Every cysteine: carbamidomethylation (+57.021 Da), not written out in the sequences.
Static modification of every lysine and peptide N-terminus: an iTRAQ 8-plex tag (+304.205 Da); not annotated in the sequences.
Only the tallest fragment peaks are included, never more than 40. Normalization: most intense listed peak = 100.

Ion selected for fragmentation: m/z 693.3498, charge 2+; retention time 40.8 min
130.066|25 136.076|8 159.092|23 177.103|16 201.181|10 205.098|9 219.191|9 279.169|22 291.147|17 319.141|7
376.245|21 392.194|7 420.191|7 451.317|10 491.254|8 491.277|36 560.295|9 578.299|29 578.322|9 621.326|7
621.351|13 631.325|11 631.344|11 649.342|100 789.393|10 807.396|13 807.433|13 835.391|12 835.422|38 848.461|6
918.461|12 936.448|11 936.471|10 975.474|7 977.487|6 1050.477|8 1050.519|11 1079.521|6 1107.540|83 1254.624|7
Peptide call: ADSAWTGGGFL [99%]
Modifications: only the fixed ones
Calculated mass: 1384.6930 Da
Matched intensity: 70%
Cleavages seen: 9 of 10
Organism: Arachis hypogaea
Stretches of unproven order: none
Matched peaks: 649.342 is b4; 1107.540 is b9; 835.422 is b5; 491.277 is b2; 578.299 is b3; 159.092 is imm W; 279.169 is y2; 376.245 is b1; 177.103 is internal GF-CO; 621.351 is a4; 807.433 is a5; 918.461 is b6-H2O; 631.344 is b4-H2O; 1050.519 is b8; 936.471 is b6; 560.295 is b3-H2O; 205.098 is internal GF; 319.141 is internal GGGF; 1254.624 is b10; 975.474 is b7-H2O

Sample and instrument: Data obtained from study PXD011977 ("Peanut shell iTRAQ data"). Biological source: Arachis hypogaea. Conditions of this sample: run type: fraction series; material: shell; extract: high-pH reversed-phase peptide fraction; itraq channels: mixed treatment conditions. The digest was prepared with trypsin. Run on TripleTOF 5600.